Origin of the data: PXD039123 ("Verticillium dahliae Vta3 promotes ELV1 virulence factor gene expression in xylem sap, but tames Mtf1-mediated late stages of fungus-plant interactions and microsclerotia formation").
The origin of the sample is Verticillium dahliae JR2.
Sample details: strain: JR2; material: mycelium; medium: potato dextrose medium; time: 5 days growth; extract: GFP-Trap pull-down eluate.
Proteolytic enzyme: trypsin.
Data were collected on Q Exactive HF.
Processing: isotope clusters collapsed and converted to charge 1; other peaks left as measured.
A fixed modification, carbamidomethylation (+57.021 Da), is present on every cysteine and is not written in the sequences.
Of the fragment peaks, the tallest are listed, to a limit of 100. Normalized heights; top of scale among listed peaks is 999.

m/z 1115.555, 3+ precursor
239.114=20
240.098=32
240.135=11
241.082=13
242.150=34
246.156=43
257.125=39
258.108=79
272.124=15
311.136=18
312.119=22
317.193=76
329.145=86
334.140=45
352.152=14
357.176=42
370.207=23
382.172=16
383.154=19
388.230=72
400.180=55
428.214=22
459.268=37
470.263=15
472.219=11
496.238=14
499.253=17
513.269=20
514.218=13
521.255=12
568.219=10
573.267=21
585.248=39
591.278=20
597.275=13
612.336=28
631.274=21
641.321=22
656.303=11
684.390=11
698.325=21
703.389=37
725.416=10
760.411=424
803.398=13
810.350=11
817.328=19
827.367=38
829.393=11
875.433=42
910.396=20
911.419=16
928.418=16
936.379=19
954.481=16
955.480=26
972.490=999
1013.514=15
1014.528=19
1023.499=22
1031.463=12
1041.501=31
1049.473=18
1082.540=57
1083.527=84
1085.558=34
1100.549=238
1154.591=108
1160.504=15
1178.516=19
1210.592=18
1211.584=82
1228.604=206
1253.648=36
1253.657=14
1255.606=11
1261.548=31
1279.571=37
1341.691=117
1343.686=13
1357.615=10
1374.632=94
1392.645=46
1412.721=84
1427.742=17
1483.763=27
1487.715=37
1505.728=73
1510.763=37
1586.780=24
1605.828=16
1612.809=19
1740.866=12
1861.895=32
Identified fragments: 246.156 y2 +AR, 317.193 y3 +A, 388.230 y4 +A, 459.268 y5 +A, 703.389 y7 +PF, 760.411 y8 +G, 875.433 y9 +D, 972.490 y10 +P, 1100.549 y11 +Q, 1228.604 y12 +Q, 1341.691 y13 +L, 1412.721 y14 +A, 1483.763 y15 +A, 1612.809 y16 +E, 1740.866 y17 +Q, 352.152 b3 +TSY, 591.278 b6 +PAA, 1049.473 b10, 1178.516 b11 +E, 1279.571 b12 +T, 1392.645 b13 +L, 1505.728 b14 +L, 1861.895 b17 +VQE, 954.481 y10-H2O, 1082.540 y11-H2O, 1083.527 y11-NH3, 1210.592 y12-H2O, 1211.584 y12-NH3, 334.140 b3-H2O, 573.267 b6-H2O, 1031.463 b10-H2O, 1160.504 b11-H2O, 1261.548 b12-H2O, 1374.632 b13-H2O, 1487.715 b14-H2O, 1586.780 b15-H2O, 240.098 internal QE-H2O, 240.135 internal PAA, 242.150 internal LQ, 257.125 internal QQ, 258.108 internal QE, 272.124 internal EAA, 311.136 internal QEA-H2O, 329.145 internal QEA, 357.176 internal VQE, 370.207 internal LQQ, 400.180 internal QEAA, 428.214 internal NALE, 470.263 internal LVQE, 585.248 internal PAACNA
Plausible peptides:
* TSYPAACNALETLLVQEAALQQPDGPFAAAAR - 0.99
Modifications: only the fixed ones
Share of listed intensity explained: 81%
Cleavages seen: 22 of 31
Neutral mass: 3343.643 Da